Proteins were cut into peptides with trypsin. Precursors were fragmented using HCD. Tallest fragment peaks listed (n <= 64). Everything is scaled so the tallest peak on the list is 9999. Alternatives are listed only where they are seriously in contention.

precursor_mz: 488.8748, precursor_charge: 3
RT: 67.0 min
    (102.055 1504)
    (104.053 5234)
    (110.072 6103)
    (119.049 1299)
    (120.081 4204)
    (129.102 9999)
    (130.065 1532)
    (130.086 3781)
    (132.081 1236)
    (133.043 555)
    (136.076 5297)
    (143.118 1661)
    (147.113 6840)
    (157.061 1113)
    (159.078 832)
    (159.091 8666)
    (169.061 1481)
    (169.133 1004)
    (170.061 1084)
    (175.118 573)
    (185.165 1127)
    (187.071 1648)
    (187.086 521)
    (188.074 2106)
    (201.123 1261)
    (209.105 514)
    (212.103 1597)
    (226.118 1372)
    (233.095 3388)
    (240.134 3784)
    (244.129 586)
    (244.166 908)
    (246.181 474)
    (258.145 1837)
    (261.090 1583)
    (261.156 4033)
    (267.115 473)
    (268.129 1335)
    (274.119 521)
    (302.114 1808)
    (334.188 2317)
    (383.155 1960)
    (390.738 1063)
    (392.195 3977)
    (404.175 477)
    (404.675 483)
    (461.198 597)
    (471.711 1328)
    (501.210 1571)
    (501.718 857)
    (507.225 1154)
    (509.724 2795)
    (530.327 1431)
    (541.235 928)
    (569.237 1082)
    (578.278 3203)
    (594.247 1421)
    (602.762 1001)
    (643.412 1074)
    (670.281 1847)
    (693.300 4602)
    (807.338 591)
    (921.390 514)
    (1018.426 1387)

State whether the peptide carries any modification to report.
Yes, it is modified: carbamidomethylation on C9.

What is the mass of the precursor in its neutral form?
M = (m/z − 1.00728) × 3 = 1463.603 Da.

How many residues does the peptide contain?
11 amino acid residues.

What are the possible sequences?
MEWPNHYAC(+57.02)EK 0.99

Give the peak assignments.
102.055 imm(E), 104.053 imm(M), 110.072 imm(H), 129.102 y1-H2O, 130.086 y1-NH3, 133.043 imm(C(cam)), 136.076 imm(Y), 147.113 y1, 159.091 imm(W), 212.103 int. PN, 233.095 a2, 258.145 y2-H2O, 261.090 b2, 404.175 y6++, 404.675 y6++ iso1, 461.198 y7++, 501.210 y8-NH3++, 507.225 y4, 509.724 y8++, 594.247 y9-NH3++, 602.762 y9++, 670.281 y5, 807.338 y6, 921.390 y7, 1018.426 y8

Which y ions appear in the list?
y1, y4, y5, y6, y7, y8 and y9.

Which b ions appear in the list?
b2.

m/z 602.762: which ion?
m/z 602.762 is labelled y9++, which refers to the last 9 residues (WPNHYACEK), charge 2+.

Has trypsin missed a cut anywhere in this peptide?
None.